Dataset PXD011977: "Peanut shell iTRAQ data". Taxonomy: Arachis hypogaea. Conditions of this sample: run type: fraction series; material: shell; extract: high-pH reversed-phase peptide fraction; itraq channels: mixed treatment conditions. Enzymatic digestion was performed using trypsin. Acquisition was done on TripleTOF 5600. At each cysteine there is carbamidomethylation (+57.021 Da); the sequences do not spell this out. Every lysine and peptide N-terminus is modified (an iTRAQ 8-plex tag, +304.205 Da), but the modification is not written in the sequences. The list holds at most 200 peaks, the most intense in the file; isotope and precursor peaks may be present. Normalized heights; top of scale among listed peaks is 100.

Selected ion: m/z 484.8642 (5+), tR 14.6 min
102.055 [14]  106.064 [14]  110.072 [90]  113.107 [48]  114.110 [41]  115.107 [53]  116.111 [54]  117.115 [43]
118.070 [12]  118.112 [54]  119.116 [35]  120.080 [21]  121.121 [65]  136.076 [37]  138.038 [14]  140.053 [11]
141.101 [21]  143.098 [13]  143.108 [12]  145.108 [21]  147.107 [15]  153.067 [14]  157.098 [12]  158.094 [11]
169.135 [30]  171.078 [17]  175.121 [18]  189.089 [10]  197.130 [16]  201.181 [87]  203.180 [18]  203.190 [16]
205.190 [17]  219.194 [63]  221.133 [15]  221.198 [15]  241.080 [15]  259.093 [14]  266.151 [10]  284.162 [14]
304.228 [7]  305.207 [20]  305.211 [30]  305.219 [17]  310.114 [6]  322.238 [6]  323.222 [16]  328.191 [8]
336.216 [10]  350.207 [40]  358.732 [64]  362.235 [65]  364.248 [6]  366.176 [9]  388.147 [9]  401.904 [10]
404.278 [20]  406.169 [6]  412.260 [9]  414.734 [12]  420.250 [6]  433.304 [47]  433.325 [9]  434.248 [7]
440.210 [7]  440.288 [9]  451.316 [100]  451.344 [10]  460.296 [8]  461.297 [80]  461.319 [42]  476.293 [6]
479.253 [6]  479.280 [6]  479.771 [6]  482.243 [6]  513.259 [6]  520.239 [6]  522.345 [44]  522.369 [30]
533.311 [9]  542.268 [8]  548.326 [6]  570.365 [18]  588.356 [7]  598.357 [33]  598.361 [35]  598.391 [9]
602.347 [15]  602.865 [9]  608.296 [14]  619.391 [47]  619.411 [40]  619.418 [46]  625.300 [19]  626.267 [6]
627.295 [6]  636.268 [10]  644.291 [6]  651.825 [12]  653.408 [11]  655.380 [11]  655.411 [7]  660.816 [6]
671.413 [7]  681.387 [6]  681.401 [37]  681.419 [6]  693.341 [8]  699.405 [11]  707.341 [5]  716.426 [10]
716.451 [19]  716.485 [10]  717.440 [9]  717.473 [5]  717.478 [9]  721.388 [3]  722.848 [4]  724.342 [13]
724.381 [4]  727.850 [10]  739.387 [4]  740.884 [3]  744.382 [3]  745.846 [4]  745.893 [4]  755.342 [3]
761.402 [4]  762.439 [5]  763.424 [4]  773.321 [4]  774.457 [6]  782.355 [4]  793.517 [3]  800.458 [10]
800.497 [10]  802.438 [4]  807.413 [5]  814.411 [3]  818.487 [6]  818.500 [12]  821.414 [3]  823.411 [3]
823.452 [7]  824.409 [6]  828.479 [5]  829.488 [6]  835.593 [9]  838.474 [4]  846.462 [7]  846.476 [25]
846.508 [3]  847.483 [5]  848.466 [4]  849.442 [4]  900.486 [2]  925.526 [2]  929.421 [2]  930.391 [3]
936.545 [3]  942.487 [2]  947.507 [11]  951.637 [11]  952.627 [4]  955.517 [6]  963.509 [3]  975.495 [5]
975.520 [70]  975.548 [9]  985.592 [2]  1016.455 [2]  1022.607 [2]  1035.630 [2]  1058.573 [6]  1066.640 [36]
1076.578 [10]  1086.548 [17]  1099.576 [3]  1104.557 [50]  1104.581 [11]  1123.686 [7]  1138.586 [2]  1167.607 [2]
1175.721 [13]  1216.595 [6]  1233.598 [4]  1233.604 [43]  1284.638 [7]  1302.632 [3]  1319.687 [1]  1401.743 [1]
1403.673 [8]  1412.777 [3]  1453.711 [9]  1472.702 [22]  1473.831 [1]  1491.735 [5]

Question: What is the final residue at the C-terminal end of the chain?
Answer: Lysine, written K.

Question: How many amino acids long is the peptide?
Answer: Peptide length = 17 residues.

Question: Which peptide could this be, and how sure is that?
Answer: GVHTFEEESTSPVPPAK - 99%

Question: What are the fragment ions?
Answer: 451.32 y1, 110.07 immonium H, 461.30 b2, 975.52 b6, 121.12 reporter ion, 362.24 b1, 358.73 y4++, 118.11 reporter ion, 116.11 reporter ion, 115.11 reporter ion, 1104.56 b7, 113.11 reporter ion, 433.30 a2, 522.35 y2, 117.12 reporter ion, 1233.60 b8, 114.11 reporter ion, 350.21 b4++, 619.41 y3, 681.40 b4-H2O, 598.36 b3, 119.12 reporter ion, 305.21 whole tag, 846.48 b5, 716.45 y4, 570.37 a3, 1086.55 b7-H2O, 241.08 int EE-H2O, 259.09 int EE, 608.30 b8-H2O++, 102.06 immonium E, 414.73 b5-H2O++, 651.83 b9-H2O++, 699.41 b4, 266.15 int PPA, 1403.67 b10-H2O, 671.41 a4, 479.25 b6-H2O++, 660.82 b9++, 828.48 b5-H2O, 847.48 b5 13C, 745.85 b11-H2O++, 1302.63 b9-H2O

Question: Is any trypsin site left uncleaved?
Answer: None were missed.